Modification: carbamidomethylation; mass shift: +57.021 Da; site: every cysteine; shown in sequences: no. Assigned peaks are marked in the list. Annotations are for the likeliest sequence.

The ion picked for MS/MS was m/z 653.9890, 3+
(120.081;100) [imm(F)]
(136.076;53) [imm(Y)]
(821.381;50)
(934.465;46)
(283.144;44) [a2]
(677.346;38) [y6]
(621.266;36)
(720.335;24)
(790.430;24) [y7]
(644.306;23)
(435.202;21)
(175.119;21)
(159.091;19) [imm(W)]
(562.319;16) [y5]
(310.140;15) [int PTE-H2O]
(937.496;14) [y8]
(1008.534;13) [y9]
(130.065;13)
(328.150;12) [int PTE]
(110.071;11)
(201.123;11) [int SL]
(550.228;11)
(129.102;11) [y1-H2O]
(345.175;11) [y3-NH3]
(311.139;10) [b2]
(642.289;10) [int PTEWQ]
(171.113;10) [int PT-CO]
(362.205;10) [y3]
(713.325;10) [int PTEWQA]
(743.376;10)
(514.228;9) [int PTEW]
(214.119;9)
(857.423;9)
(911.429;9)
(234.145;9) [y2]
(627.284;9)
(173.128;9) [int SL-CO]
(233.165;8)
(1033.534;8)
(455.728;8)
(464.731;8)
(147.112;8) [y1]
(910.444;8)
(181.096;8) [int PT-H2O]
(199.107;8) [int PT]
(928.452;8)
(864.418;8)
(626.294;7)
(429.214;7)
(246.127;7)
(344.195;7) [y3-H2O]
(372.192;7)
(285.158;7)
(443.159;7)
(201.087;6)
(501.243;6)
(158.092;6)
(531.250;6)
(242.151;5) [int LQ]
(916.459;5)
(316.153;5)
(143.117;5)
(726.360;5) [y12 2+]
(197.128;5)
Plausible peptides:
- FYPTEWQAFIDSLQSK (very strong, 99%)
Mods: none | Calculated mass: 1958.9414 Da | Explained intensity: 53% | Backbone bonds with an ion: 10 of 15 | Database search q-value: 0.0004 | Order taken from the database: F1-Y2, P3-T4, E5-Q7, S12-L13
Apparently also in the isolation window: QMAEIAVNAVLTVADMER, charge 3, m/z 654.33; its peaks: 175.119 y1, 435.202 y3, 550.228 y4, 621.266 y5, 644.306 b6, 720.335 y6, 743.376 b7, 821.381 y7, 857.423 b8, 928.452 b9, 934.465 y8, 1033.534 y9

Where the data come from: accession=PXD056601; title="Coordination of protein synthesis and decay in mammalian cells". organism=Mus musculus. Digestion was done with trypsin. The peptide ions were fragmented by HCD; the mass spectrometer was Orbitrap Exploris 480.